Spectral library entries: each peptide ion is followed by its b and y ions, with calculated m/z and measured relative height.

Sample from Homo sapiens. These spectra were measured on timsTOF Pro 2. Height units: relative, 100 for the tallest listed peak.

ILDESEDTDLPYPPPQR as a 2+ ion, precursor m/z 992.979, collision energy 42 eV
- 227.18|21% = b(2)+
- 303.18|3% = y(2)+
- 342.20|6% = b(3)+
- 400.23|16% = y(3)+
- 471.24|20% = b(4)+
- 497.28|10% = y(4)+
- 558.28|7% = b(5)+
- 594.34|100% = y(5)+
- 687.32|15% = b(6)+
- 757.40|9% = y(6)+
- 802.35|19% = b(7)+
- 854.45|44% = y(7)+
- 903.39|11% = b(8)+
- 967.54|8% = y(8)+
- 1018.42|16% = b(9)+
- 1082.56|3% = y(9)+
- 1131.51|12% = b(10)+
- 1183.61|3% = y(10)+
- 1228.56|20% = b(11)+
- 1298.64|14% = y(11)+
- 1391.62|24% = b(12)+
- 1427.68|13% = y(12)+
- 1488.67|3% = b(13)+
- 1514.71|15% = y(13)+

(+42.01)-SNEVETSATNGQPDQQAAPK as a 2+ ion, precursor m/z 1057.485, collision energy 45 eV
- 244.17|83% = y(2)+
- 315.20|22% = y(3)+
- 373.14|91% = b(3)+
- 386.24|27% = y(4)+
- 472.20|100% = b(4)+
- 514.30|77% = y(5)+
- 601.25|69% = b(5)+
- 702.29|62% = b(6)+
- 757.38|11% = y(7)+
- 789.33|12% = b(7)+
- 854.44|61% = y(8)+
- 860.36|62% = b(8)+
- 961.41|26% = b(9)+
- 982.50|12% = y(9)+
- 1039.52|14% = y(10)+
- 1132.48|44% = b(11)+
- 1153.56|12% = y(11)+
- 1254.61|31% = y(12)+
- 1260.53|70% = b(12)+
- 1325.64|11% = y(13)+
- 1412.68|31% = y(14)+
- 1472.61|48% = b(14)+

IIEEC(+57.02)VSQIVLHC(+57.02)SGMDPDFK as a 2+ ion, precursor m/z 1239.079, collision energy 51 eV
- 294.18|100% = y(2)+
- 485.26|25% = b(4)+
- 506.26|85% = y(4)+
- 621.29|13% = y(5)+
- 645.29|42% = b(5)+
- 744.36|60% = b(6)+
- 809.35|76% = y(7)+
- 1056.41|26% = y(9)+
- 1072.53|32% = b(9)+
- 1284.69|48% = b(11)+
- 1306.56|54% = y(11)+

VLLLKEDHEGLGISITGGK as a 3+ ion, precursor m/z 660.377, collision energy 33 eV
- 326.24|26% = b(3)+
- 362.20|10% = y(4)+
- 539.30|31% = b(9)++
- 562.32|42% = y(6)+
- 567.81|45% = b(10)++
- 584.82|25% = y(12)++
- 624.35|46% = b(11)++
- 675.40|47% = y(7)+
- 709.41|70% = b(13)++
- 732.43|65% = y(8)+
- 770.90|92% = y(15)++
- 811.49|68% = b(7)+
- 827.44|100% = y(16)++
- 845.51|25% = y(9)+
- 883.99|11% = y(17)++
- 902.53|11% = y(10)+
- 1283.66|29% = y(13)+

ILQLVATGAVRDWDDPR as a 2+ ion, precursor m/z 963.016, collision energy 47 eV
- 272.17|100% = y(2)+
- 355.23|30% = b(3)+
- 387.20|5% = y(3)+
- 468.32|18% = b(4)+
- 638.42|10% = b(6)+
- 688.30|20% = y(5)+
- 966.60|4% = b(10)+
- 1186.56|4% = y(10)+
- 1237.73|4% = b(12)+
- 1287.61|10% = y(11)+
- 1358.64|12% = y(12)+
- 1423.81|4% = b(13)+
- 1538.83|10% = b(14)+
- 1653.86|29% = b(15)+